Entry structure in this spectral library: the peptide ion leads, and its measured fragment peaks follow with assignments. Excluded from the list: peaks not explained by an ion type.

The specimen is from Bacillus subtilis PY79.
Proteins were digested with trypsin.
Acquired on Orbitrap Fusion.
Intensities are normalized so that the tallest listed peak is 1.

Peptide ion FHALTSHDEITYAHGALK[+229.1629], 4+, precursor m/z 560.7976
    110.072=1.000 [immonium H]
    120.081=0.128 [immonium F]
    136.076=0.256 [immonium Y]
    157.134=0.083 [int AL-CO]
    181.109=0.065 [int HA-CO]
    185.129=0.042 [int AL]
    195.088=0.055 [int HG]
    209.104=0.112 [int HA]
    225.099=0.039 [int SH]
    230.171=0.310 [cleaved tag]
    245.078=0.045 [int DE]
    253.094=0.056 [int HD]
    257.141=0.172 [a2]
    266.126=0.049 [int AHG]
    285.136=0.488 [b2]
    356.173=0.131 [b3]
    376.277=0.566 [y1]
    489.362=0.324 [y2]
    617.421=0.957 [y4]
    754.481=0.552 [y5]
    825.518=0.164 [y6]
    909.422=0.077 [b8]
    988.581=0.061 [y7]
    1010.468=0.039 [a9]
    1038.469=0.182 [b9]
    1089.629=0.138 [y8]
    1151.555=0.050 [b10]
    1234.589=0.144 [b11-H2O]
    1331.753=0.050 [y10]
    1446.787=0.092 [y11]
    1583.842=0.102 [y12]
Confidence: confident

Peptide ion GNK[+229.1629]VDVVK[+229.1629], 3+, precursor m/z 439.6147
    155.045=0.086 [b2-NH3]
    172.072=0.126 [b2]
    187.108=0.137 [int VD-CO]
    215.103=0.071 [int VD]
    230.171=1.000 [cleaved tag]
    359.250=0.024 [y1-NH3]
    376.277=0.671 [y1]
    457.335=0.026 [y2-H2O]
    472.310=0.078 [int NK[+229.1629]]
    475.345=0.679 [y2]
    501.336=0.299 [a3]
    512.305=0.046 [b3-NH3]
    529.331=0.633 [b3]
    572.363=0.118 [int K[+229.1629]VD]
    574.414=0.338 [y3]
    600.405=0.063 [a4]
    611.373=0.019 [b4-NH3]
    628.400=0.065 [b4]
    671.436=0.031 [y4-H2O]
    686.405=0.020 [int NK[+229.1629]VD]
    689.442=0.320 [y4]
    726.402=0.040 [b5-NH3]
    743.428=0.205 [b5]
    788.510=0.021 [y5]
Confidence: confident